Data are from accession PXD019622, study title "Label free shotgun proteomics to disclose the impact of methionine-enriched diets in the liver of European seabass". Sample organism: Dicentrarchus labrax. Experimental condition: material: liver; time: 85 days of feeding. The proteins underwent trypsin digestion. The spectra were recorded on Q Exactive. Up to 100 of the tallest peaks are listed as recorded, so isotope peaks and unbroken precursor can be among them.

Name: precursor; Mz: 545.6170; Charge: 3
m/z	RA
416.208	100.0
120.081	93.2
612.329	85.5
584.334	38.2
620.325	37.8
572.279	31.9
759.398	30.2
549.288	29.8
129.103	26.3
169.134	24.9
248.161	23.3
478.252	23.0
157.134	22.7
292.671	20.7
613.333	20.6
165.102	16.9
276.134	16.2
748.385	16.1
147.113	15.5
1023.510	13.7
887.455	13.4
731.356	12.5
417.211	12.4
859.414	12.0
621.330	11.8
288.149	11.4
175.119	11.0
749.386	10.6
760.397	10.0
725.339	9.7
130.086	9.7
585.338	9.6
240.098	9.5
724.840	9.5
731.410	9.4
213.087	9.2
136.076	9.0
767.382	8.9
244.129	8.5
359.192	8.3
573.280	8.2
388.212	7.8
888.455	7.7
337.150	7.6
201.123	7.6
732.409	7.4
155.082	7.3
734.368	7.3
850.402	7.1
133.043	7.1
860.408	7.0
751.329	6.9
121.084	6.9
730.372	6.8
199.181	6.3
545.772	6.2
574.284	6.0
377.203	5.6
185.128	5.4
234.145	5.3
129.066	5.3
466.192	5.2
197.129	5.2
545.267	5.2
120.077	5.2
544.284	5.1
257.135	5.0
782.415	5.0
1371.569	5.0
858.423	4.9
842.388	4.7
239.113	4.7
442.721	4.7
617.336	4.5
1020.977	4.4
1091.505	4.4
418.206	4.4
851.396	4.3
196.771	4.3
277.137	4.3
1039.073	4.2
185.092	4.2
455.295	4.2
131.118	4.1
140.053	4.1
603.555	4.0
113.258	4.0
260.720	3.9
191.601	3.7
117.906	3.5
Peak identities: y(1) +K at 147.113 | y(2) +T at 248.161 | y(3) +E at 377.203 | y(4) +T at 478.252 | y(5) +A at 549.288 | y(6) +A at 620.325 | y(7) +Q at 748.385 | y(9) +FQ at 1023.510 | b(2) +RM at 288.149 | b(3) +Q at 416.208 | b(4)++ +P at 257.135 | b(5) +V at 612.329 | b(6) +F at 759.398 | b(7) +Q at 887.455 | y(1)-H2O at 129.103 | y(1)-NH3 at 130.086 | y(3)-H2O at 359.192 | y(7)-H2O at 730.372 | y(7)-NH3 at 731.356 | y(8)-NH3 at 859.414 | a(3) at 388.212 | a(5) at 584.334 | internal PV-CO at 169.134 | internal PV at 197.129 | internal AAT at 244.129 | internal FQ at 276.134 | imm F at 120.081 | imm F isotope at 121.084 | internal FQ isotope at 277.137 | b(3) isotope at 417.211 | a(5) isotope at 585.338 | b(5) isotope at 613.333 | y(6) isotope at 621.330 | y(7) isotope at 749.386 | b(6) isotope at 760.397 | b(7) isotope at 888.455
What it could be:
* RMQPVFQQAATETK (prob. 99%)
Molecular formula: C70H115N21O22S
Theoretical neutral mass: 1633.8246 Da
Precursor mass error: +2.8 ppm
Bond coverage: 12 of 13
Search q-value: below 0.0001
Organism: Dicentrarchus labrax
Precursor neutral mass: 1633.829 Da